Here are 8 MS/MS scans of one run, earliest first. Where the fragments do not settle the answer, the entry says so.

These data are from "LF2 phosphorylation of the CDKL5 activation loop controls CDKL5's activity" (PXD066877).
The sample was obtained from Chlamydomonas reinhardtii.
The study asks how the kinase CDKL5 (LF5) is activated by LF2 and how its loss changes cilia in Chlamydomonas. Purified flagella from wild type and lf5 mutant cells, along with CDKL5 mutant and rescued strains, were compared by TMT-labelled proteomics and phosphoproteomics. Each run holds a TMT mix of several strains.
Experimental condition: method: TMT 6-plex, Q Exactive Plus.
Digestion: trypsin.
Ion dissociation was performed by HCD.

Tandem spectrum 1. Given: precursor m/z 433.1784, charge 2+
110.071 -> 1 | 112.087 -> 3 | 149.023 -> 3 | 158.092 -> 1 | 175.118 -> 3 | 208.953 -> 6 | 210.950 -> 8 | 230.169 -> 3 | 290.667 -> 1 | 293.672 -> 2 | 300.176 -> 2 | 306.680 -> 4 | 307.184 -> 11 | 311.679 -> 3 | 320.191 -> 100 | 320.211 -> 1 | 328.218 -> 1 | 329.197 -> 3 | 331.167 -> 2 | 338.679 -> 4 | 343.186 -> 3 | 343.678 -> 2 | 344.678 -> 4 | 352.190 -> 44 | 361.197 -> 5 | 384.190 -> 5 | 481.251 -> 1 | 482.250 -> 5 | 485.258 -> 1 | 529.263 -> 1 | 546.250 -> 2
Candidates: unassigned

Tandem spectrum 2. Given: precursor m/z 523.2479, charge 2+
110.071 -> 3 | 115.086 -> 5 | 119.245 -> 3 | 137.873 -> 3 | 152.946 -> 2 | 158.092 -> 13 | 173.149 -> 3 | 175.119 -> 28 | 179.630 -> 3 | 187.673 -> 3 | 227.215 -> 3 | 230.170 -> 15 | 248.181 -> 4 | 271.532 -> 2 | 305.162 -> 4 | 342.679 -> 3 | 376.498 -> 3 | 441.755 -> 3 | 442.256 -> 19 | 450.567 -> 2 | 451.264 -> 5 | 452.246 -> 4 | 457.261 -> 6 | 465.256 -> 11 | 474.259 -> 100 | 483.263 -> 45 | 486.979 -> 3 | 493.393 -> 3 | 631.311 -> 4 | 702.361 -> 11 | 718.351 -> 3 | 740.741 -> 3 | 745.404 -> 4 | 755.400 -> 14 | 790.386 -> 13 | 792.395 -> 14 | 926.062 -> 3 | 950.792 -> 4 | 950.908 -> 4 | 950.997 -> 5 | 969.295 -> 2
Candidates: no reliable match

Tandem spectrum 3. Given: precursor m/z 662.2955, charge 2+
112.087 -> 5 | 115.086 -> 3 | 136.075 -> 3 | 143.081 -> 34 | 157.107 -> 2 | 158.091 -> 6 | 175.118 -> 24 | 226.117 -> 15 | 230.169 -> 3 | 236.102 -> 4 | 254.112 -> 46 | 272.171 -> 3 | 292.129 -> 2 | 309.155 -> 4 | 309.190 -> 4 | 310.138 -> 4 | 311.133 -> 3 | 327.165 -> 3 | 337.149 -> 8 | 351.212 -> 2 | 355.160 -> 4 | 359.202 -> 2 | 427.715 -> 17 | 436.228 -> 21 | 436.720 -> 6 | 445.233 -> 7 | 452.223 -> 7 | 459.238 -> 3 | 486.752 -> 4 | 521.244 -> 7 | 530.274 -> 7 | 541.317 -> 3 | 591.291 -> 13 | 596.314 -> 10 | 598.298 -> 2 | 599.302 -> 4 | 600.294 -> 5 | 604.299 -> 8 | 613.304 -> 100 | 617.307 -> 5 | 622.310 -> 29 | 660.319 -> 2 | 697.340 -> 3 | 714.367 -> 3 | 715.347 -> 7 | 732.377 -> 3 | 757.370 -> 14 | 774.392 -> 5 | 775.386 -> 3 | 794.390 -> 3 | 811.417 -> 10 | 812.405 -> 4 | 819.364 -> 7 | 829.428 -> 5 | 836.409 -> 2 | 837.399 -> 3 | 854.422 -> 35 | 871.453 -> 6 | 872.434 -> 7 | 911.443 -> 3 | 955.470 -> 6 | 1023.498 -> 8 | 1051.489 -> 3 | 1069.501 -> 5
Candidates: unknown

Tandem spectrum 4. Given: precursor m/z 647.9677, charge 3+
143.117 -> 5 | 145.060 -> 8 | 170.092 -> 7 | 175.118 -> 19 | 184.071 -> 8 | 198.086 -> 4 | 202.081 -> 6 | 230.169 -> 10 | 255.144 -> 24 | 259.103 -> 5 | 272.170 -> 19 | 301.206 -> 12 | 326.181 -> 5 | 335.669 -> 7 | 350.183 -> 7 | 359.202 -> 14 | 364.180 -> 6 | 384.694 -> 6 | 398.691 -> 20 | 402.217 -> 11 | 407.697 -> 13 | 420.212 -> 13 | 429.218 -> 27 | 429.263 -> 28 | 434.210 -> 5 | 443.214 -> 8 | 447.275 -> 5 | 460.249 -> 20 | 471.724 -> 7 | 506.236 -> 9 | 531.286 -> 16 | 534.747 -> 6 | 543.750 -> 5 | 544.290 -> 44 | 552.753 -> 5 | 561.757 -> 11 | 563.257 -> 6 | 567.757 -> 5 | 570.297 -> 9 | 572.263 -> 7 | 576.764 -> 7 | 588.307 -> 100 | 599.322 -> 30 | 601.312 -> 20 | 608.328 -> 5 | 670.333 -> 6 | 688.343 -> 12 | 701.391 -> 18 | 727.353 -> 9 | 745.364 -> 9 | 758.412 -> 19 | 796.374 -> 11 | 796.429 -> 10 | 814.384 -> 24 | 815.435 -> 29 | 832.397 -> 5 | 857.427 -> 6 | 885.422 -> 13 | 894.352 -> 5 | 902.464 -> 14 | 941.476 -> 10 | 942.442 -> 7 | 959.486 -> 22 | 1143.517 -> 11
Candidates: unknown

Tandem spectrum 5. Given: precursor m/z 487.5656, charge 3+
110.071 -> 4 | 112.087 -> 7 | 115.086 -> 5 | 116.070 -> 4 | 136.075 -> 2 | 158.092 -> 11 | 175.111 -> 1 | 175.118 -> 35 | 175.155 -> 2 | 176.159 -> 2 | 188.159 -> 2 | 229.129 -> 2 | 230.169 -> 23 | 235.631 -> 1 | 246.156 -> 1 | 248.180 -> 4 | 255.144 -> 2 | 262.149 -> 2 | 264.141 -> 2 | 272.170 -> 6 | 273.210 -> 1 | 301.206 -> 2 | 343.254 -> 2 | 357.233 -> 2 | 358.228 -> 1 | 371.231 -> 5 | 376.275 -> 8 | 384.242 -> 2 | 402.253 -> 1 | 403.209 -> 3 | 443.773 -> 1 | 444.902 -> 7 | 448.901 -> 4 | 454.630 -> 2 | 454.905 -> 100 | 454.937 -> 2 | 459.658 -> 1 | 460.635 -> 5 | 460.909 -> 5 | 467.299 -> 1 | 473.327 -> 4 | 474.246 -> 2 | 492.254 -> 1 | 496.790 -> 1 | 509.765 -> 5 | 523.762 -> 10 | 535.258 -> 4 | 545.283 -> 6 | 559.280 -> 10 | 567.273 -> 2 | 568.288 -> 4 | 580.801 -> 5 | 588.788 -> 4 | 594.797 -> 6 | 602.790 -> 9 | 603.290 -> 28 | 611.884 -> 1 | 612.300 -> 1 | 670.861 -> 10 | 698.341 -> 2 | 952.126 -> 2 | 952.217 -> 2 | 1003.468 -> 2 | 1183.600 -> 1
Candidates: unidentified

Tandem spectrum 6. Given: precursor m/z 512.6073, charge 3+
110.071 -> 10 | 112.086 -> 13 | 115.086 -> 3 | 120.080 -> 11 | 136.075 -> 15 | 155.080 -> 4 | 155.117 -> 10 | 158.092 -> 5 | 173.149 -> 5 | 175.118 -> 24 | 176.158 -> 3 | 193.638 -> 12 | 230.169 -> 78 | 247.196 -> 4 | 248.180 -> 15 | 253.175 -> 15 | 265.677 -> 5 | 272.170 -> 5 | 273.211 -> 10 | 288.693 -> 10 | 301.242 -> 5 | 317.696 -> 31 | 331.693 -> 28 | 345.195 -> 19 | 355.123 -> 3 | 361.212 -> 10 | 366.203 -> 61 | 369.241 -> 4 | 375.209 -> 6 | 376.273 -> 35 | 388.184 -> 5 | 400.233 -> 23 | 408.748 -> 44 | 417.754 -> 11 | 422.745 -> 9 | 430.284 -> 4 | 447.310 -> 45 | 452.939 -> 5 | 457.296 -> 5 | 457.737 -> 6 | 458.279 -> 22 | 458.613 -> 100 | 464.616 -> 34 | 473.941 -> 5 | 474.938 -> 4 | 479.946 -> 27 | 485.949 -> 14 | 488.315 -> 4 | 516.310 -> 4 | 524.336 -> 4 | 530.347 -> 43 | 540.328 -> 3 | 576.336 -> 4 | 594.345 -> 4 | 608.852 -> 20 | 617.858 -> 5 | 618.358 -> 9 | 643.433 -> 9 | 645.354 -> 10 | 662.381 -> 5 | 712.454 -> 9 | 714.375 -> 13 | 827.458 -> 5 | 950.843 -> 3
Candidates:
* [TMT6plex]-RFES[Phospho]IM[Oxidation]AK[TMT6plex]: 90%
Formula: C59[13C]8H113N14[15N]2O20PS
Calculated monoisotopic mass: 1534.7984 Da
Intensity explained: 41%
Species: Chlamydomonas reinhardtii
Peak identities:
112.086,Imm-R-NH3
120.080,Imm-F
193.638,b1^2
230.169,whole tag
331.693,b3^2
366.203,b4-H3PO4^2
376.273,y1
422.745,b5-H3PO4^2
430.284,y2-NH3
447.310,y2
479.946,parent-H3PO4^3
516.310,b2-NH3
530.347,y3-CH4SO
576.336,y3-H2O
594.345,y3
643.433,y4-CH4SO
645.354,b3-NH3
662.381,b3

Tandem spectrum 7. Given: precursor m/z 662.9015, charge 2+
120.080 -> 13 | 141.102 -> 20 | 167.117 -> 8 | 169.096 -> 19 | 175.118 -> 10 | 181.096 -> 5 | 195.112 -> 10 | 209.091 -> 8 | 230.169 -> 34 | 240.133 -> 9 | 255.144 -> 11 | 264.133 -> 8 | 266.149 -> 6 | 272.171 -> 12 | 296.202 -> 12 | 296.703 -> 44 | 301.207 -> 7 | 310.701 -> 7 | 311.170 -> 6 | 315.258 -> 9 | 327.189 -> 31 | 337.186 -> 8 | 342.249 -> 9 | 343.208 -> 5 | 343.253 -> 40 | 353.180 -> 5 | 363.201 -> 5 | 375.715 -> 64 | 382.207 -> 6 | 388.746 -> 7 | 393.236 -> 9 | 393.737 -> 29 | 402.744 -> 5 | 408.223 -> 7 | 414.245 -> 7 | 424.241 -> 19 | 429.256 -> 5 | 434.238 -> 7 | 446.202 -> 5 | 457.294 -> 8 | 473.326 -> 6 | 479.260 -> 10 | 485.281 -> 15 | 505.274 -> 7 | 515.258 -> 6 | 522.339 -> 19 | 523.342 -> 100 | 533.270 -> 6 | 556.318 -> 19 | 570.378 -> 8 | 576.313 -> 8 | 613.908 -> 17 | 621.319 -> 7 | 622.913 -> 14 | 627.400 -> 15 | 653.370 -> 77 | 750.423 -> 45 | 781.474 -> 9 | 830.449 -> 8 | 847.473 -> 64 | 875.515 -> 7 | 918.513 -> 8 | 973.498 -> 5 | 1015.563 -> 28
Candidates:
* [TMT6plex]-LAGARAAAAAPR: 80%
* anything else: 20%
Peak identities:
175.118,y1
230.169,whole tag
255.144,y2-NH3
272.171,y2
315.258,a1
343.208,y3
343.253,b1
414.245,y4
485.281,y5
556.318,y6

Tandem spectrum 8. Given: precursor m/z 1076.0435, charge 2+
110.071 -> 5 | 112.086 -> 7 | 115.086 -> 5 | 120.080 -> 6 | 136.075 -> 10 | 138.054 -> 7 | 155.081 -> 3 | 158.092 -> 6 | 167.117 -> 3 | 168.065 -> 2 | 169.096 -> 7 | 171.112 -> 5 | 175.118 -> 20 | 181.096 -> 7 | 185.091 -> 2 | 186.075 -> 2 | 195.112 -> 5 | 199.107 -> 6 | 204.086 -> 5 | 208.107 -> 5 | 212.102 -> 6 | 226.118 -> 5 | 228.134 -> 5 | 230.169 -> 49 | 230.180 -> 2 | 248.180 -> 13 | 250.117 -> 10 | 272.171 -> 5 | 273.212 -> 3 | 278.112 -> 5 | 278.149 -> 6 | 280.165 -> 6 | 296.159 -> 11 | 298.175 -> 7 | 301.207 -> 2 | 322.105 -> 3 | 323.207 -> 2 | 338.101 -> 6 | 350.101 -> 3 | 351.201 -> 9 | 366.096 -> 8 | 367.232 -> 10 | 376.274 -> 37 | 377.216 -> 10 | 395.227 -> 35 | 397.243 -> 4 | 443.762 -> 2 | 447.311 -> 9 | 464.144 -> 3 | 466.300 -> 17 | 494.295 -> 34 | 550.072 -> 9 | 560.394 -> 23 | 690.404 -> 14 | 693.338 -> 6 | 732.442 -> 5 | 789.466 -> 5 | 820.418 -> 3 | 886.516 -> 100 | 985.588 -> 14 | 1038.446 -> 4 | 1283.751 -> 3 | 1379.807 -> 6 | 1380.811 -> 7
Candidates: none found